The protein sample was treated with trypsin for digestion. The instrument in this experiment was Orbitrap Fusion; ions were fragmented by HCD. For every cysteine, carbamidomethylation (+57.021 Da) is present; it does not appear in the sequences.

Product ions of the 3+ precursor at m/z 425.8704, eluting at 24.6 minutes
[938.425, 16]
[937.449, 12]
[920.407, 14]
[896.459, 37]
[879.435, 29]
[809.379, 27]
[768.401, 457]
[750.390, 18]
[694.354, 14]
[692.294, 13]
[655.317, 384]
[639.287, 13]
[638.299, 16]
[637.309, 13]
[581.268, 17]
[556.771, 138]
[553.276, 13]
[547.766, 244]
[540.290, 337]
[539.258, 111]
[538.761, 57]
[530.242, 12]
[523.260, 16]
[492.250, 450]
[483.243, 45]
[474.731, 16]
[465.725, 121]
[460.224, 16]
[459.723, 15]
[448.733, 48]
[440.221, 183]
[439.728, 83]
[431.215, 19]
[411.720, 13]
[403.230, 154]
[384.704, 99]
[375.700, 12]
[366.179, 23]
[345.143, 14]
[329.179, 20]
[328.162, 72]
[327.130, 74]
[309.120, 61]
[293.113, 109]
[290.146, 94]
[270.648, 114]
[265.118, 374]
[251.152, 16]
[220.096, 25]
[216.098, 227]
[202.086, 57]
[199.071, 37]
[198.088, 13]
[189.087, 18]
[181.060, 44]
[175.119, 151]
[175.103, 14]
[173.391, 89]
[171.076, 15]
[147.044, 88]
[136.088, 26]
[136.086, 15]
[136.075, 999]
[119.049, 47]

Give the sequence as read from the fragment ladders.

The uncharged mass of the precursor at m/z 425.8704 (3+) is 1274.589 Da.

y ions read from the C-terminal end; the starting point is water plus a proton (19.018):
y1 175.119: +156.101 = R
y2 290.146: +115.027 = D
y3 403.230: +113.084 = L/I
y4 540.290: +137.060 = H
y5 655.317: +115.027 = D
y6 768.401: +113.084 = L/I
y7 896.459: +128.058 = Q
MH+ exceeds the last y ion by 379.14, corresponding to an open gap

Combined: <gap 379.14>QLDHLDR. These steps give only the mass of each gap. Mass does not tell L from I, so L stands for either.

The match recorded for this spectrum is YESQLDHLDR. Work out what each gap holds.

379.14: YES, 379.138 by calculation
Its calculated mass is 1274.589 Da, and the precursor gives 1274.589.

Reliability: confident, 99%
Peak assignments:
ion	m/z
immonium Y	136.075
y1	175.119
internal SQ-H2O	198.088
internal SQ	216.098
internal HL	251.152
a2	265.118
y4++	270.648
y2	290.146
b2	293.113
internal ESQ-H2O	327.130
y5++	328.162
internal SQL	329.179
internal ESQ	345.143
internal LDH	366.179
y6-H2O++	375.700
y6++	384.704
y3	403.230
y7-H2O++	439.728
y7-NH3++	440.221
y7++	448.733
y8-H2O++	483.243
y8++	492.250
y4-NH3	523.260
y4	540.290
y9-H2O++	547.766
y9++	556.771
y5-H2O	637.309
parent++	638.299
y5	655.317
y6-H2O	750.390
y6	768.401
y7-NH3	879.435
y7	896.459